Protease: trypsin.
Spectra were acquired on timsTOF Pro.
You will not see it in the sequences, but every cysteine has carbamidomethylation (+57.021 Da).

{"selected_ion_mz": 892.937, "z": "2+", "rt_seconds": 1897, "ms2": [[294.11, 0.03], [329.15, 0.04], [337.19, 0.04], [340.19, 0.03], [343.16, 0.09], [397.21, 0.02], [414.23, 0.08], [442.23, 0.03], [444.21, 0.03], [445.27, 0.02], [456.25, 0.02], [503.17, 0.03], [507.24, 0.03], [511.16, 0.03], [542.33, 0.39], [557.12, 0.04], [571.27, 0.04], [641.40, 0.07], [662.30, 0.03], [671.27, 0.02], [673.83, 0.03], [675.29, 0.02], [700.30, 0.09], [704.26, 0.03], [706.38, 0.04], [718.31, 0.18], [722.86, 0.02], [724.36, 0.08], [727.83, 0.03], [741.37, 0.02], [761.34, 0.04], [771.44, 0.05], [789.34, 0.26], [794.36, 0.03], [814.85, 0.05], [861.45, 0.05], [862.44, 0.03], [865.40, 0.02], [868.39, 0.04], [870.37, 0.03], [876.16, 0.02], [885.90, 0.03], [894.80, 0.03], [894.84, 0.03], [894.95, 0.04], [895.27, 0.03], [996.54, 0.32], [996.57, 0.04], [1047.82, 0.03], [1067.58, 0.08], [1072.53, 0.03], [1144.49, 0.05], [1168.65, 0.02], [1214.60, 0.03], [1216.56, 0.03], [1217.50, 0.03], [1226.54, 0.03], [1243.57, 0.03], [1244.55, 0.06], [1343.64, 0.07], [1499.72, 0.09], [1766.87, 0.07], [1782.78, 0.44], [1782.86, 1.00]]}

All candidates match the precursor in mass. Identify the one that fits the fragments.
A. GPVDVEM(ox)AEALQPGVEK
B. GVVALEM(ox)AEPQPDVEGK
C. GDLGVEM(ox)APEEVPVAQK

Which one? C, GDLGVEM(ox)APEEVPVAQK.

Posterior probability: 0.99
Marked peaks: 445.27 -> y4, 542.33 -> y5, 641.40 -> y6, 996.54 -> y9, 1067.58 -> y10, 1214.60 -> y11, 1343.64 -> y12, 1499.72 -> y14, 343.16 -> b4, 442.23 -> b5, 571.27 -> b6, 718.31 -> b7, 789.34 -> b8, 1144.49 -> b11, 1243.57 -> b12, 741.37 -> y14-H2O++, 700.30 -> b7-H2O, 868.39 -> b9-H2O, 414.23 -> a5, 761.34 -> a8